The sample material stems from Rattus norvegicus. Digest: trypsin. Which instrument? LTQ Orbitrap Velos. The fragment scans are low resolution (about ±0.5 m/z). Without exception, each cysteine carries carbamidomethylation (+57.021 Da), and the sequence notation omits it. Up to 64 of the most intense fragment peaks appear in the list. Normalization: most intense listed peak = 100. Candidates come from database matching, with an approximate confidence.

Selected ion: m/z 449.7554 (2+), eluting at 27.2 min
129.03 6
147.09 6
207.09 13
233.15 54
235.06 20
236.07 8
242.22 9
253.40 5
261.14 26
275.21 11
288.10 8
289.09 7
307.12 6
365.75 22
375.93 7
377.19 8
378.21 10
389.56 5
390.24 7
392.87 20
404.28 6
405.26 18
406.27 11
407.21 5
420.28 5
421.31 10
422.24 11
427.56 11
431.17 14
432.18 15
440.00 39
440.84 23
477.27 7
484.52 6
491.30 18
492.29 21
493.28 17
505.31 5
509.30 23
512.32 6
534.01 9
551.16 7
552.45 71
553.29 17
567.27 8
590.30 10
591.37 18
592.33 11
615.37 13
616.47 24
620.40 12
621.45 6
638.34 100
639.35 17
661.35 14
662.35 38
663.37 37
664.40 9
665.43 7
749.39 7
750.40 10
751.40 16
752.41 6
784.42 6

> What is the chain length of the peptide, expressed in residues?
Residues: 7.

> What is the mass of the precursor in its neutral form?
897.496 Da [(m/z − 1.00728) × 2].

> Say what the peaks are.
147.09 y1 +K, 275.21 y2 +K, 491.30 y4 +TD, 638.34 y5 +F, 261.14 b2 +LF, 509.30 b4 +FT, 129.03 y1-18, 620.40 y5-18, 233.15 a2, 639.35 y5+i

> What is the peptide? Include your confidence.
#1 LFFTDKK (prob. 99%)

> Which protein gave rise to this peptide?
SH2 domain containing 7 (Sh2d7, A0A8I5ZSU9), residues 450 to 456 (not unique: other genes encoding it, 1).

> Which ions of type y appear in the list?
y1, y2, y4 and y5.